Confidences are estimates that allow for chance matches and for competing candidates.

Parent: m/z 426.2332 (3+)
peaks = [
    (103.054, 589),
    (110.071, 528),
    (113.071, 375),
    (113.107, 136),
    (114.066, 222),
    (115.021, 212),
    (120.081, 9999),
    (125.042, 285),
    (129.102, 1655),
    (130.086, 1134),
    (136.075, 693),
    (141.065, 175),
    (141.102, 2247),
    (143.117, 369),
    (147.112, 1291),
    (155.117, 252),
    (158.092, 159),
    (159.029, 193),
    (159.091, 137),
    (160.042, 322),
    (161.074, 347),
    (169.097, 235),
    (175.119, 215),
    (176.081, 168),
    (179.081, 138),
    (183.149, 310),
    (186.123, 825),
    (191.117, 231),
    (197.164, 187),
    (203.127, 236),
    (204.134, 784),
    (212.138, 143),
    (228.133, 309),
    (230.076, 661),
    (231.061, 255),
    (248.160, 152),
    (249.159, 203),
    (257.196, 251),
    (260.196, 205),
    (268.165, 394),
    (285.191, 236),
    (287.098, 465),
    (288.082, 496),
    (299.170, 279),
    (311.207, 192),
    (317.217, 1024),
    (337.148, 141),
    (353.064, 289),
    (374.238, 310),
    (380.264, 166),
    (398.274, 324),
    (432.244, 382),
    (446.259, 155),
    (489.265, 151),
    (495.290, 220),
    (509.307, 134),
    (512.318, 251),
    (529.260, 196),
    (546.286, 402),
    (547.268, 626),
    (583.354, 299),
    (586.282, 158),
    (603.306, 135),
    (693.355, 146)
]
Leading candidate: [Carbamidomethyl]-KVINAFDDGLK
ID confidence: 80%
Alternatives: K[Carbamidomethyl]VINAFDDGLK, 10%
Neutral mass: 1275.678 Da
Fragment assignments, taking the likeliest candidate:
F immonium	120.081
y1-H2O	129.102
y1	147.112
y1-NH3	130.086
y3	317.217
b1	186.123
y5	547.268
internal DDG	288.082
y10^2	546.286
b2-NH3	268.165
y4	432.244
b3	398.274
internal IN	228.133
b5	583.354
internal INA	299.170
internal DD	231.061
a2	257.196
b4	512.318
b2	285.191
b4-NH3	495.290
y2	260.196
y5-H2O	529.260
b3-H2O	380.264

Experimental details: Sample source (organism): Rattus norvegicus. Protease for the digest: trypsin.